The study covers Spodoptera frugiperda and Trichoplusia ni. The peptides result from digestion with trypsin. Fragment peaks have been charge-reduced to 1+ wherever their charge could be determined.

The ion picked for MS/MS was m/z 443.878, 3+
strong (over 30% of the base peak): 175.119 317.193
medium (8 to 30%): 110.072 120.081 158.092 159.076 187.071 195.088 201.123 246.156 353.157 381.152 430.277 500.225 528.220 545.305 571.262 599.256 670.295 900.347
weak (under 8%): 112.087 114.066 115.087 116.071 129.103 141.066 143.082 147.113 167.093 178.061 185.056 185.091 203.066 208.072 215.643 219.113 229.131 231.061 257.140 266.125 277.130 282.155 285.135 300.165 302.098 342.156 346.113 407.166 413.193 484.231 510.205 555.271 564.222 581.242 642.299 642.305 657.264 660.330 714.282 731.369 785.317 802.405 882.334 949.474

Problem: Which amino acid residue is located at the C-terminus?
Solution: Arginine (R).

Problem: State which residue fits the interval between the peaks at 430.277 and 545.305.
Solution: A difference of 115.028 is observed; it matches aspartate (D), residue mass 115.027.

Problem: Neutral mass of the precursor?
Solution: Computed: 1328.612 Da. Method: (m/z − 1.00728) × 3.

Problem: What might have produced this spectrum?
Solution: DAGHFAADDIAAR
Probability: 99%

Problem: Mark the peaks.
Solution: 110.072 [imm H], 112.087 [imm R-17], 115.087 [internal-AA-28], 120.081 [imm F], 143.082 [internal-AA], 158.092 [y1-17], 159.076 [a2], 167.093 [internal-GH-28], 175.119 [y1], 187.071 [b2], 195.088 [internal-GH], 203.066 [internal-DD-28], 215.643 [y4^2], 219.113 [internal-FA], 229.131 [y2-17], 231.061 [internal-DD], 246.156 [y2], 257.140 [internal-HF-28], 266.125 [internal-AGH], 285.135 [internal-HF], 300.165 [y3-17], 302.098 [internal-ADD], 317.193 [y3], 342.156 [internal-GHF], 353.157 [a4], 381.152 [b4], 413.193 [internal-AGHF], 430.277 [y4], 500.225 [a5], 510.205 [b5-18], 528.220 [b5], 545.305 [y5], 571.262 [a6], 581.242 [b6-18], 599.256 [b6], 642.299 [a7], 660.330 [y6], 670.295 [b7], 731.369 [y7], 785.317 [b8], 802.405 [y8], 882.334 [b9-18], 900.347 [b9], 949.474 [y9]

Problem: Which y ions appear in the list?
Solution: y1, y2, y3, y4, y5, y6, y7, y8 and y9.

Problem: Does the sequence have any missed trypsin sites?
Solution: No missed cleavages.

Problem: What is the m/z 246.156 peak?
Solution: m/z 246.156 = y2; the last 2 residues (AR), charge 1+.